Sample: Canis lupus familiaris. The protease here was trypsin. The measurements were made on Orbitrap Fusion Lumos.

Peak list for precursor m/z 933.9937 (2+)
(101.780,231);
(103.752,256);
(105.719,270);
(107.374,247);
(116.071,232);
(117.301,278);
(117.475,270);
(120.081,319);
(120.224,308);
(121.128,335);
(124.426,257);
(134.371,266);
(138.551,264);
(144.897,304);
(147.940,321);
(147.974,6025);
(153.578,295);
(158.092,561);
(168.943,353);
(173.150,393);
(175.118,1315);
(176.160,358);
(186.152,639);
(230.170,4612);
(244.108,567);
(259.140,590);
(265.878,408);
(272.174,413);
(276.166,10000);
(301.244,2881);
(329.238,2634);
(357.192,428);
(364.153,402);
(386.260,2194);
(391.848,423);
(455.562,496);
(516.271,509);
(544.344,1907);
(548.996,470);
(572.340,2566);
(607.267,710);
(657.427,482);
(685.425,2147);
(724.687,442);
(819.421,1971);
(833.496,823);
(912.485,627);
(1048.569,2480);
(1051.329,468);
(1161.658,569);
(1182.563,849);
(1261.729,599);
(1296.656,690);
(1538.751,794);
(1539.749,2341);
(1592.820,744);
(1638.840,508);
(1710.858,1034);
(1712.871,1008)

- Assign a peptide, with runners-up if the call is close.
  (+229.16)-VGWIFTDLVSEDTR
ID confidence: high, 99%

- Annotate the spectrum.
  imm F at 120.081; y1-NH3 at 158.092; y1 at 175.118; intact tag at 230.170; int(GW) at 244.108; y2-NH3 at 259.140; y2 at 276.166; a1 at 301.244; b1 at 329.238; int(GWI) at 357.192; int(FTD) at 364.153; b2 at 386.260; a3 at 544.344; b3 at 572.340; y5 at 607.267; a4 at 657.427; b4 at 685.425; y7 at 819.421; b7 at 1048.569; b8 at 1161.658; y10 at 1182.563; y13 at 1538.751

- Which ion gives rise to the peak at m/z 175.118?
  The ion y1 accounts for m/z 175.118: the last residue (R), charge 1+.

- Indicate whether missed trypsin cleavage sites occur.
  No missed sites.